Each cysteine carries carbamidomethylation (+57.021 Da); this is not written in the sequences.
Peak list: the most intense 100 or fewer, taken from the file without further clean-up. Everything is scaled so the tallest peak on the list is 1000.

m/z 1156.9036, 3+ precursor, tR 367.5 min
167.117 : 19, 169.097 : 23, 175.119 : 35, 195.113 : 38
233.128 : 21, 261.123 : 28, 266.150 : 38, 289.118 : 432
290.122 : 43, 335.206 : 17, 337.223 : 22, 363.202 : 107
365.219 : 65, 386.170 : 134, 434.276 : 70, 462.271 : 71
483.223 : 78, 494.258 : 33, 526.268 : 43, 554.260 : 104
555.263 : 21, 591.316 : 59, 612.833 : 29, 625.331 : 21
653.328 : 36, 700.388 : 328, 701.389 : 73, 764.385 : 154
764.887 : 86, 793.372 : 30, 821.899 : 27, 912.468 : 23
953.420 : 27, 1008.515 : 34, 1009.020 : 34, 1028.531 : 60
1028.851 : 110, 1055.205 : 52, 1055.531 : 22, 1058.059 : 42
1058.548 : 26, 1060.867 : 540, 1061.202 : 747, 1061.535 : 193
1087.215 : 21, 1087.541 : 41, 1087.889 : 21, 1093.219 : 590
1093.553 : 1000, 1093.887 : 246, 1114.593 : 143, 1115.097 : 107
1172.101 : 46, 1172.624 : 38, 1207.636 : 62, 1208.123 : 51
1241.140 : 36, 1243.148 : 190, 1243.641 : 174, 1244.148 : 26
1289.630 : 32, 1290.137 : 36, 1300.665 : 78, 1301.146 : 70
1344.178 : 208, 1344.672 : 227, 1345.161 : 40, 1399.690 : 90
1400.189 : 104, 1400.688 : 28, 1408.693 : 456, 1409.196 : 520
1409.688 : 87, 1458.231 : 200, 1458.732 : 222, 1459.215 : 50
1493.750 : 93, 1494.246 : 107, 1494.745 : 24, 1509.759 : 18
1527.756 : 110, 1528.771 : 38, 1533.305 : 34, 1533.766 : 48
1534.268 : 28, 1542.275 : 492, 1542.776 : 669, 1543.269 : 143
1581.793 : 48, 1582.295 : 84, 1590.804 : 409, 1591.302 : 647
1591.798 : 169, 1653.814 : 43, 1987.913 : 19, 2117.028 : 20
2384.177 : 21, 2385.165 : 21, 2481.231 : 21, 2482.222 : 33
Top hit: [Formyl]-YPPPAVESDAADIVFLIDSSEGVRPDGFAHIR (0.85) / something unlisted (0.15)
Modifications: formylation on the N-terminus
Calculated mass: 3467.6997 Da
Intensity explained: 91%
Bond coverage: 20 of 31
From protein: Collagen alpha-3(VI) chain (COL6A3, P12111)
Protein's organism: Homo sapiens
Neutral mass: 3467.689 Da
Fragment ions: 175.119 -> y1+; 700.388 -> y6+; 912.468 -> y8+; 612.833 -> y11++; 1527.756 -> y14+; 764.385 -> y14++; 821.899 -> y15++; 1008.515 -> y18++; 1058.059 -> y19++; 1114.593 -> y20++; 1172.101 -> y21++; 1207.636 -> y22++; 1243.148 -> y23++; 1300.665 -> y24++; 1344.178 -> y25++; 1408.693 -> y26++; 1458.231 -> y27++; 1493.750 -> y28++; 1542.275 -> y29++; 1590.804 -> y30++; 1060.867 -> y30+++; 1093.219 -> y31+++; 289.118 -> b2+; 386.170 -> b3+; 483.223 -> b4+; 554.260 -> b5+; 653.328 -> b6+; 1509.759 -> y14-H2O+; 1399.690 -> y26-H2O++; 1533.766 -> y29-NH3++; 1581.793 -> y30-H2O++; 261.123 -> a2+; 526.268 -> a5+; 625.331 -> a6+; 167.117 -> internal-PP-CO; 169.097 -> internal-PA; 195.113 -> internal-PP; 266.150 -> internal-PPA; 363.202 -> internal-PPPA; 365.219 -> internal-PPAV; 462.271 -> internal-PPPAV; 494.258 -> internal-PPAVE; 591.316 -> internal-PPPAVE; 290.122 -> b2+ isotope; 555.263 -> b5+ isotope; 701.389 -> y6+ isotope; 764.887 -> y14++ isotope; 1009.020 -> y18++ isotope; 1061.202 -> y30+++ isotope; 1061.535 -> y30+++ 2nd isotope; 1093.553 -> y31+++ isotope; 1093.887 -> y31+++ 2nd isotope; 1115.097 -> y20++ isotope; 1243.641 -> y23++ isotope; 1244.148 -> y23++ 2nd isotope; 1344.672 -> y25++ isotope; 1400.189 -> y26-H2O++ isotope; 1400.688 -> y26-H2O++ 2nd isotope; 1409.196 -> y26++ isotope; 1409.688 -> y26++ 2nd isotope; 1458.732 -> y27++ isotope; 1494.246 -> y28++ isotope; 1494.745 -> y28++ 2nd isotope; 1528.771 -> y14+ isotope; 1534.268 -> y29-NH3++ isotope; 1542.776 -> y29++ isotope; 1543.269 -> y29++ 2nd isotope; 1582.295 -> y30-H2O++ isotope; 1591.302 -> y30++ isotope; 1591.798 -> y30++ 2nd isotope

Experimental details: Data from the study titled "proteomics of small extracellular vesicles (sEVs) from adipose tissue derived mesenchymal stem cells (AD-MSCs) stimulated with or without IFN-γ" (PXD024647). The analysed material came from Homo sapiens. Conditions of this sample: strain: adipose tissue-derived mesenchymal stem cells (passage 4); material: small extracellular vesicles from culture supernatant; treatment: none (control); medium: serum-free advanced DMEM with GlutaMAX; time: 48 h conditioning; extract: ultracentrifugation-enriched small extracellular vesicles, tryptic digest. Cleavage enzyme: trypsin. The mass spectrometer was Q Exactive HF.